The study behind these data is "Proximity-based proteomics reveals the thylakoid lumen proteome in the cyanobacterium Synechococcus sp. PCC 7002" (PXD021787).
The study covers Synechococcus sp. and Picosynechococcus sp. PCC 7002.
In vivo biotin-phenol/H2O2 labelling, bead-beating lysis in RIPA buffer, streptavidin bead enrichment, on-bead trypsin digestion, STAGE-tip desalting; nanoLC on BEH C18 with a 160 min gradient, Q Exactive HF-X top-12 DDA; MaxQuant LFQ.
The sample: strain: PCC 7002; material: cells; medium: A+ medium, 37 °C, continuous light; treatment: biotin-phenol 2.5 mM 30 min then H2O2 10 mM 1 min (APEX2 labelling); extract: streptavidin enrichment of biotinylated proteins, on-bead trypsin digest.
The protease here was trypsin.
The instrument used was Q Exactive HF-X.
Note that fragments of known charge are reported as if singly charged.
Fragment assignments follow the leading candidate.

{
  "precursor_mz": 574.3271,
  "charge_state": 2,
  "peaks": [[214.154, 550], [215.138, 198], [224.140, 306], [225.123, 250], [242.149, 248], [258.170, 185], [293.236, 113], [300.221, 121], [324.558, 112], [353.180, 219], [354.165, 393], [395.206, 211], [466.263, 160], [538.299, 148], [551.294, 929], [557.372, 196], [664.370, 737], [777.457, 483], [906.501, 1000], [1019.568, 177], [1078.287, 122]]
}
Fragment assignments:
m/z 395.21: y(3)
m/z 551.29: y(5)
m/z 664.37: y(6)
m/z 777.46: y(7)
m/z 906.50: y(8)
m/z 1019.57: y(9)
m/z 242.15: b(2)
m/z 224.14: b(2)-H2O
m/z 225.12: b(2)-NH3
m/z 353.18: b(3)-H2O
m/z 354.17: b(3)-NH3
m/z 466.26: b(4)-H2O
m/z 214.15: a(2)
Proposed peptide: QLEIIGVGYR
Reliability: firm, 99%
PTMs: none; Theoretical neutral mass: 1146.6397 Da; Cleavages seen: 6 of 9; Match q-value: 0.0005; Protein match: Large ribosomal subunit protein uL6 (rplF, B1XJJ3); Position in protein: 86-95; Measured neutral mass: 1146.640 Da; Order taken from the database: G6-V7, G8-R10